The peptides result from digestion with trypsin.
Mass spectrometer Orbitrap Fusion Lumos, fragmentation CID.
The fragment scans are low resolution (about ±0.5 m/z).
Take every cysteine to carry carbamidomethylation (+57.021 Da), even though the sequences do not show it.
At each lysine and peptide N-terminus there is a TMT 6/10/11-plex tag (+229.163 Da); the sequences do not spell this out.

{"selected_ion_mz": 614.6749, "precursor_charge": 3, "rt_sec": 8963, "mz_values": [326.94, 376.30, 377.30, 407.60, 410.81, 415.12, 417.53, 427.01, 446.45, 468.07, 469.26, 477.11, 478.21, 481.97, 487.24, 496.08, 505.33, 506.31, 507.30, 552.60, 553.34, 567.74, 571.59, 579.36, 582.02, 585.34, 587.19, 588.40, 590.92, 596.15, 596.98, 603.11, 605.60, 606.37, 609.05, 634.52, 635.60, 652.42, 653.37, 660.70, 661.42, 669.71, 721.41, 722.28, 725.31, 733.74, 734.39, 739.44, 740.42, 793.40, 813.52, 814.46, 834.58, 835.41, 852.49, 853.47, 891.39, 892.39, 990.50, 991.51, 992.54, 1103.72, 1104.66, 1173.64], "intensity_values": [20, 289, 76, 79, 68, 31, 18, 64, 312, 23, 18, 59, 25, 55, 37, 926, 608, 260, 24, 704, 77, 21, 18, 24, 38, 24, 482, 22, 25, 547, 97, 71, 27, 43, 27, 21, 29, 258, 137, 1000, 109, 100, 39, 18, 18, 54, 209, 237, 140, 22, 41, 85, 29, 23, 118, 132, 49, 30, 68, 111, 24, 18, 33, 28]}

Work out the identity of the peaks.
376.30  y1 +K
505.33  y2 +E
652.42  y3 +F
739.44  y4 +S
852.49  y5 +L
585.34  y8 2+ +M(+15.99)AV
891.39  b6
446.45  b6 2+
990.50  b7 +V
496.08  b7 2+
552.60  b8 2+ +L
596.15  b9 2+ +S
669.71  b10 2+ +F
721.41  y4-H2O
834.58  y5-H2O
1173.64  b9-NH3
660.70  b10-H2O 2+
377.30  y1 13C
506.31  y2 13C
653.37  y3 13C
722.28  y4-H2O 13C
740.42  y4 13C
892.39  b6 13C

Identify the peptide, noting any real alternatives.
SDLQM(+15.99)AVLSFEK [secure, 99%]

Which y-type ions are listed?
y1, y2, y3, y4, y5 and y8.

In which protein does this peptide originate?
Ubiquitin-like modifier-activating enzyme 6 (UBA6, A0AVT1), residues 840 to 851.

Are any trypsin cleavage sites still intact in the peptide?
No missed sites.

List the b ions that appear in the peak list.
b6, b7, b8, b9 and b10.